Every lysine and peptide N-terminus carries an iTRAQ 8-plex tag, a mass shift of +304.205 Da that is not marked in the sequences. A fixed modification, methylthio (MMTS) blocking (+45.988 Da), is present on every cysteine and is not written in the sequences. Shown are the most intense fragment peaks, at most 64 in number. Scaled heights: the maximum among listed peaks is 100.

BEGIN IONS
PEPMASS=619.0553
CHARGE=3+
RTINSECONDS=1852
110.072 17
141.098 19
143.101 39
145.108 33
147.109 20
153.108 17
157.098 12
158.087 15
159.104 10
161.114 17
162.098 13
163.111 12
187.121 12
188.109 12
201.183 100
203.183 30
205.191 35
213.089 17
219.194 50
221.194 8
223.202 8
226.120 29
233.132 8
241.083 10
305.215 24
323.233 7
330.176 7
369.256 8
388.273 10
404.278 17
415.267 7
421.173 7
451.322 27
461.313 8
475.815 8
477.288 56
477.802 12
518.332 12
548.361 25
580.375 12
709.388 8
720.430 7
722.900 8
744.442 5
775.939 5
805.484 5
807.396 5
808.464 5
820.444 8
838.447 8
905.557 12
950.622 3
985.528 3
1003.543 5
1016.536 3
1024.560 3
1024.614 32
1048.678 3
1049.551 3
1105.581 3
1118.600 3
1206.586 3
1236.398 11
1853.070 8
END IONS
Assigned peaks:
404.278  b1
451.322  y1
475.815  b3²⁺
518.332  b2
548.361  y2
905.557  y5
950.622  b3
Rank 1: VNKPPYPK (0.90)
Modified residues: only the fixed ones; Chemical formula: C66[13C]21H143N20[15N]3O20; Error: -2.9 ppm; Matched intensity: 11%; Stretches of unproven order: P4-Y6

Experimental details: Source organism: Homo sapiens. Experimental condition: strain: Calu-3; material: cells. The protease used was trypsin. Acquisition was done on TripleTOF 5600.